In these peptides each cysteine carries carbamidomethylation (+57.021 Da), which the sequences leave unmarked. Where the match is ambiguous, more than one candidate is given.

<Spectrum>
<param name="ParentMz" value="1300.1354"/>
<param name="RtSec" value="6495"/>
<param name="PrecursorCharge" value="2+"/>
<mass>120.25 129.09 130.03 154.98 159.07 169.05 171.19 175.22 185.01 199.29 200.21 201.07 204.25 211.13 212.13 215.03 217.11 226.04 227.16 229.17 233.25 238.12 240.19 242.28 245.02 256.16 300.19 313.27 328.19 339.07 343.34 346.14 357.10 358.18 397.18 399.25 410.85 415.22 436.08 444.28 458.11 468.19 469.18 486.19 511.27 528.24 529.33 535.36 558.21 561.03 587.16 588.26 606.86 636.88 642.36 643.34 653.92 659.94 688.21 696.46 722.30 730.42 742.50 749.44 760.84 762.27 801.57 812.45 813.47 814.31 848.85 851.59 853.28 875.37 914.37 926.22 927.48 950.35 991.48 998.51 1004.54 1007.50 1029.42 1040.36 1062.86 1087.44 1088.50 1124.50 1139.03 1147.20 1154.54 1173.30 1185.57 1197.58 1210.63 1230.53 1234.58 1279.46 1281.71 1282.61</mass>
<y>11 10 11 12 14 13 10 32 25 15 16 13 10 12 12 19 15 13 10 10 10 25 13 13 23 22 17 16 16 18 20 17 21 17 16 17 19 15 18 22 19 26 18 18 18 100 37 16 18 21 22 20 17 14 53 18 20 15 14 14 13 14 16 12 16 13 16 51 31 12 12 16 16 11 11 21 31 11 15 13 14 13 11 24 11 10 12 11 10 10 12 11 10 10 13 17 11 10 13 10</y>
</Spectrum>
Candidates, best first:
#1 (+42.01)-TSPSATPFAAETDQLLDGLNPQQR (confidence 99%)
PTMs: acetylation on the N-terminus
Formula: C111H175N31O41
Monoisotopic mass: 2598.2562 Da
Mass error: +0.0 ppm
Bond coverage: 11 of 23
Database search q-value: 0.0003
Source protein: ATP-dependent DNA helicase (pcrA, A0R3N3)
Position in protein: 2-25
Residues whose order the peaks leave open: T1-P3, P7-D13, Q14-L15, G18-L19, P21-Q23
Assigned peaks: 120.25 [imm(F)], 175.22 [y1], 300.19 [a3], 328.19 [b3], 397.18 [b4-H2O], 415.22 [b4], 468.19 [b5-H2O], 486.19 [b5], 511.27 [y4-NH3], 528.24 [y4], 529.33 [y4 M+1], 587.16 [b6], 642.36 [y5], 643.34 [y5 M+1], 812.45 [y7], 813.47 [y7 M+1], 927.48 [y8], 1040.36 [y9], 1281.71 [y11], 1282.61 [y11 M+1]

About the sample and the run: The biological source of the sample is Mycolicibacterium smegmatis. The sample: material: whole cells; medium: Middlebrook 7H9; time: mid-exponential phase (OD600 0.8); genotype: nagA deletion mutant. The protein sample was treated with trypsin for digestion. MS/MS acquired on Orbitrap Fusion. Fragment m/z values are accurate only to about 0.5.